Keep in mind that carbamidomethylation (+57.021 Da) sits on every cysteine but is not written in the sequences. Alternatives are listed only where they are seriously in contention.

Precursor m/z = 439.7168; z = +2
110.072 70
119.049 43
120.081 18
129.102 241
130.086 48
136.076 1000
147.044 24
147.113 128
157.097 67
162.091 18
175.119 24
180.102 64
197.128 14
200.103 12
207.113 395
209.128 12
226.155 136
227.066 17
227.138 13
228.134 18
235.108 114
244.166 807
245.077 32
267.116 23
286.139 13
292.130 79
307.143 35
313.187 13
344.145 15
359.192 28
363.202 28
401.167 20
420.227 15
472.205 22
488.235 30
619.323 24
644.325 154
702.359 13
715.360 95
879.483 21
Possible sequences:
- YAGVEDPK | 99%
Mods: none | Molecular formula: C39H59N9O14 | Bonds covered: 7 of 7 | Neutral mass: 877.419 Da | Order not shown by the fragments: none
Annotation: 129.102 -> y1-H2O, 130.086 -> y1-NH3, 136.076 -> imm Y, 147.113 -> y1, 157.097 -> internal GV, 207.113 -> a2, 226.155 -> y2-H2O, 227.066 -> internal ED-H2O, 227.138 -> y2-NH3, 228.134 -> internal AGV, 235.108 -> b2, 244.166 -> y2, 245.077 -> internal ED, 286.139 -> internal GVE, 292.130 -> b3, 344.145 -> internal VED, 359.192 -> y3, 401.167 -> internal GVED, 488.235 -> y4, 644.325 -> y6, 715.360 -> y7

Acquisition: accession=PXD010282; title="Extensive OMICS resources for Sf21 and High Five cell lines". The study's record names Spodoptera frugiperda and Trichoplusia ni. The sample: strain: Sf21; material: cells; extract: tryptic peptides, high pH reversed-phase prefractionated; method: MaxQuant Andromeda peak list, HCD FTMS. Peptides were generated by digestion with trypsin. Charge deconvolution was applied to those fragments whose charge was readable.